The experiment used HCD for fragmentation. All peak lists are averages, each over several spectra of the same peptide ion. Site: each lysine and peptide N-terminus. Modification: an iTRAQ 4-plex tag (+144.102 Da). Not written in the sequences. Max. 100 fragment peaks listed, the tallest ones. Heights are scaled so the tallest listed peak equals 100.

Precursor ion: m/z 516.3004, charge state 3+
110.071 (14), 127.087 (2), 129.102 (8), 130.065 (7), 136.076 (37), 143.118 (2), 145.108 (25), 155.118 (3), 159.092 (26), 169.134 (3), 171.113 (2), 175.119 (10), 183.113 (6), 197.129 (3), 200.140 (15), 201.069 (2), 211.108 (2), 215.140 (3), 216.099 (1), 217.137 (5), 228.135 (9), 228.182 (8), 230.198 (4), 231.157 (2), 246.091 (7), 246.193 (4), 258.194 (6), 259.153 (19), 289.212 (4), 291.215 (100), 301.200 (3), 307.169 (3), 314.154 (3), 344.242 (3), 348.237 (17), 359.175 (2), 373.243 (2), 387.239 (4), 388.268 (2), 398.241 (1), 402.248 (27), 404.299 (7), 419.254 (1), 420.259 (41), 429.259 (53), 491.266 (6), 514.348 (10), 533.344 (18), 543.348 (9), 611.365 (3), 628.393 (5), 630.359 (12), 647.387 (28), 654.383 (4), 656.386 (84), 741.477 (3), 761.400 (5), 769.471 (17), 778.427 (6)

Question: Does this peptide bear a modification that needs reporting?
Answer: No modifications to list.

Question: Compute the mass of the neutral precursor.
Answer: 1545.879 Da; that is (m/z − 1.00728) times 3.

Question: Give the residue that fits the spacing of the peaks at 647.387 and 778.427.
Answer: Gap of 131.040 observed, consistent with residue mass 131.040 for methionine (M).

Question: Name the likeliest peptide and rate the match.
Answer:
#1 NLGINIMNLEK - 0.99

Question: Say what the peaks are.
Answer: y1 at 291.215, b5 at 656.386, b3 at 429.259, y2 at 420.259, y4 at 647.387, y2-H2O at 402.248, cleaved tag at 145.108, b1 at 259.153, y3 at 533.344, b6 at 769.471, internal IN-CO at 200.140, y4-NH3 at 630.359, internal IN at 228.135, internal MN at 246.091, y5 at 778.427, a5 at 628.393, y5-NH3 at 761.400, a2 at 344.242, a6 at 741.477, internal LG-CO at 143.118, a1 at 231.157, internal NIM at 359.175, internal LG at 171.113, internal LGIN at 398.241